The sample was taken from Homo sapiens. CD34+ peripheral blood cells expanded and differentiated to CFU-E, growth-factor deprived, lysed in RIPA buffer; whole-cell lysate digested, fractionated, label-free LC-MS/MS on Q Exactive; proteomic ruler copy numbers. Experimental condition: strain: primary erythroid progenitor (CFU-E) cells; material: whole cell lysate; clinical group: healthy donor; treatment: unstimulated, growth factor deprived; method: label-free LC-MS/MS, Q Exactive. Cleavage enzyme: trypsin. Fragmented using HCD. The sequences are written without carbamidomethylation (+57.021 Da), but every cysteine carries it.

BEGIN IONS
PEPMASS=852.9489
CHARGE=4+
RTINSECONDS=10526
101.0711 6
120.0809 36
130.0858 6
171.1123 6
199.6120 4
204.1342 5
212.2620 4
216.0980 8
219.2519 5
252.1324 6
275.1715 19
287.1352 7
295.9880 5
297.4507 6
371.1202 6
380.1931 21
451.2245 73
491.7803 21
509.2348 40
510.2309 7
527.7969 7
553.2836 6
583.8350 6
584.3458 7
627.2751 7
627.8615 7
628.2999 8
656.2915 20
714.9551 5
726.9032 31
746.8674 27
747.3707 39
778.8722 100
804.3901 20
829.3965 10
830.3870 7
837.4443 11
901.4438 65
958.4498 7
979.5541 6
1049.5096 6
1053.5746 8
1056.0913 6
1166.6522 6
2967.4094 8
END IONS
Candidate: LGLAEQSVLAALSQAVSLTPPGQEFPPAM(ox)VDAGK
ID confidence: toss-up, 60%
Alternative assignments: nothing close
Measured neutral mass: 3407.766 Da
Explained peaks:
101.0711 → Imm-Q
120.0809 → Imm-F
130.0858 → y1-NH3
171.1123 → b2
204.1342 → y2
216.0980 → internal-QS
252.1324 → internal-PPG
275.1715 → y3
287.1352 → internal-SQA
380.1931 → internal-PPGQ
451.2245 → y9^2+
509.2348 → internal-PPGQE
627.2751 → internal-PPAM(ox)VD
778.8722 → y15^2+
804.3901 → y8
829.3965 → y16^2+
837.4443 → y9-CH4SO
901.4438 → y9